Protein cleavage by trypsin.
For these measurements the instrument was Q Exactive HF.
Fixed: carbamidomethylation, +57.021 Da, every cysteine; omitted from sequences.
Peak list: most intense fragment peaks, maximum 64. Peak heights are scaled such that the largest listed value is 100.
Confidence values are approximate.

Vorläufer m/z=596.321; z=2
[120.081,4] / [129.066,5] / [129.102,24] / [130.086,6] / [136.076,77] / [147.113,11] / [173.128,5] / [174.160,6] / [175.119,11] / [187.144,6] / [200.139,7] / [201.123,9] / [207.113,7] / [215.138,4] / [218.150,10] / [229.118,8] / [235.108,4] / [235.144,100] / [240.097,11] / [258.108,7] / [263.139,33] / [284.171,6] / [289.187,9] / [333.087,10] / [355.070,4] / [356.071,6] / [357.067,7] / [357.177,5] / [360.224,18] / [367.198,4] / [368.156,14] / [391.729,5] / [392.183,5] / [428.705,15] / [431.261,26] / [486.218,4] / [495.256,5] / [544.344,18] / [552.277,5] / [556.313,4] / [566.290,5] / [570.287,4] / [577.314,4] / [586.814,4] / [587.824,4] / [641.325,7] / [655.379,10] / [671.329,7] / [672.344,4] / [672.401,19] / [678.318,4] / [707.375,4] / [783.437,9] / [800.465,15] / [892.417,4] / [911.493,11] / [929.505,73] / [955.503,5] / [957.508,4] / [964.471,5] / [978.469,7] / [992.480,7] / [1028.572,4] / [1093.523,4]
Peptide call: YVEQQLAAAAK, probability 99%
Modifications: none
Molecular formula: C53H86N14O17
Monoisotopic mass: 1190.6295 Da
Share of listed intensity explained: 70%
Protein: Divalent metal cation transporter MntH (JH395_02870, Q8GH67)
Position in protein: 516-526
Labelled peaks:
- y1-H2O, 129.102
- y1-NH3, 130.086
- immonium Y, 136.076
- y1, 147.113
- y2-H2O, 200.139
- y2-NH3, 201.123
- y2, 218.150
- internal-VE, 229.118
- a2, 235.144
- internal-EQ-H2O, 240.097
- internal-EQ, 258.108
- b2, 263.139
- y3, 289.187
- internal-VEQ, 357.177
- y4, 360.224
- b3, 392.183
- y5, 431.261
- y6, 544.344
- y7-NH3, 655.379
- y7, 672.401
- y8-NH3, 783.437
- y8, 800.465
- y9-H2O, 911.493
- y9, 929.505
- y10, 1028.572